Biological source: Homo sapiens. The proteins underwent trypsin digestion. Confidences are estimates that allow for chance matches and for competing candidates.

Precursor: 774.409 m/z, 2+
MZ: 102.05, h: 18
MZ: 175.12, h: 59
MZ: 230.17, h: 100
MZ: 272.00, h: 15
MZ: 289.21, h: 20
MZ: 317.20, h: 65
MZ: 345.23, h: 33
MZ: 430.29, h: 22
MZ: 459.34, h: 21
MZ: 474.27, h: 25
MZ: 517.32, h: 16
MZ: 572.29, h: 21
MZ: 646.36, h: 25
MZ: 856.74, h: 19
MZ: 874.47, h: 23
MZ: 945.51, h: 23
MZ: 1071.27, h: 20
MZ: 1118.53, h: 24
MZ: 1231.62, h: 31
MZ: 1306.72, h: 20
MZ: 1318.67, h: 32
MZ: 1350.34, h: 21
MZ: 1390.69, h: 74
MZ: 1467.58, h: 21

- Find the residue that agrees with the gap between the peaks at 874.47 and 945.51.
  The two peaks differ by 71.04; this matches alanine (A), residue mass 71.04.

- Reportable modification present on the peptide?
  Yes, as follows: a TMT 6/10/11-plex tag on the N-terminus.

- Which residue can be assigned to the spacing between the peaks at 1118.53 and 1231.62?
  Measured gap 113.09 versus residue mass 113.08: a match to leucine or isoleucine (L/I).

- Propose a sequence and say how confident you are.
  {"[TMT6plex]-SISEEVAEELGR": "confident, 99%"}

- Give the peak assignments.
  102.05 imm(E), 175.12 y1, 230.17 cleaved tag, 289.21 a1, 317.20 b1, 345.23 y3, 430.29 b2, 474.27 y4, 517.32 b3, 646.36 b4, 874.47 b6, 945.51 b7, 1118.53 y10, 1231.62 y11

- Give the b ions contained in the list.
  b1, b2, b3, b4, b6 and b7.

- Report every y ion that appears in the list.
  y1, y3, y4, y10 and y11.

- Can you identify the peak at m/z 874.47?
  m/z 874.47, ion b6, the first 6 residues (SISEEV), charge 1+.

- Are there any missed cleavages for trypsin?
  None.